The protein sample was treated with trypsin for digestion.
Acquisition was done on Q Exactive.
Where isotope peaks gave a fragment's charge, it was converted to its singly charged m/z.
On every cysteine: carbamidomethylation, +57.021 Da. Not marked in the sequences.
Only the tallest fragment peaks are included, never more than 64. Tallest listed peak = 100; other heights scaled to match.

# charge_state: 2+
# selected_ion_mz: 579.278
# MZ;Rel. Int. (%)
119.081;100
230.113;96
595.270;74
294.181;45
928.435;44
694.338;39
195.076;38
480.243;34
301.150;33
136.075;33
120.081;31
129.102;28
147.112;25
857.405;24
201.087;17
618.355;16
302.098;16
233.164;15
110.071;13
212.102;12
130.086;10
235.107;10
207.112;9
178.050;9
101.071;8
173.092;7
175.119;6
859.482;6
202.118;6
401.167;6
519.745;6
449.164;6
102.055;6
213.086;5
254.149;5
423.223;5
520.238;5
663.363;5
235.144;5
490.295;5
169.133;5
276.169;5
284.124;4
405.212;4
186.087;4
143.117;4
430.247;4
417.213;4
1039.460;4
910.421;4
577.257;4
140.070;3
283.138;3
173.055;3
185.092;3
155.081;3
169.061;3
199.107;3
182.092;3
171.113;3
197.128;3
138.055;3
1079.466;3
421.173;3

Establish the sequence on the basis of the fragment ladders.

A neutral mass of 1156.541 Da follows from the precursor at m/z 579.278 with charge 2+.

Reading from the C-terminal end, the y series starts at water plus a proton (19.018):
y1 147.112: +128.094 = K
y2 294.181: +147.069 = F
y3 423.223: +129.042 = E
y4 480.243: +57.020 = G
y5 595.270: +115.027 = a mass that would fit D
y6 694.338: +99.068 = V
y7 857.405: +163.067 = Y
y8 928.435: +71.030 = A
Last y ion to MH+: 229.11 = a gap consistent with Q + T

Starting from a proton (1.007), the b series reads from the N-terminus:
b2 230.113: +229.106 = a gap consistent with Q + T
b3 301.150: +71.037 = A

Together the steps give <229.106>AYV<115.027>GEFK, with each open stretch written as its mass.

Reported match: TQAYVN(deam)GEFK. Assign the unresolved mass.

229.106 Da is TQ, whose residues add up to 229.106.
115.027 Da is N(deam), whose residues add up to 115.027.
Peptide mass: 1156.540 Da (calculated).

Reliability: 0.99
Fragment ions:
imm Q: 101.071
imm E: 102.055
imm F: 120.081
y1-H2O: 129.102
y1-NH3: 130.086
imm Y: 136.075
y1: 147.112
internal-N(deam)G: 173.055
a2: 202.118
internal-AY-CO: 207.112
b2-H2O: 212.102
b2-NH3: 213.086
b2: 230.113
internal-AY: 235.107
y2-H2O: 276.169
b3-H2O: 283.138
b3-NH3: 284.124
y2: 294.181
b3: 301.150
internal-N(deam)GE: 302.098
internal-VN(deam)GE: 401.167
y3-H2O: 405.212
y3: 423.223
internal-N(deam)GEF: 449.164
y4: 480.243
y9-H2O(2+): 519.745
y9-NH3(2+): 520.238
y5-H2O: 577.257
y5: 595.270
y6: 694.338
y7: 857.405
y8-H2O: 910.421
y8: 928.435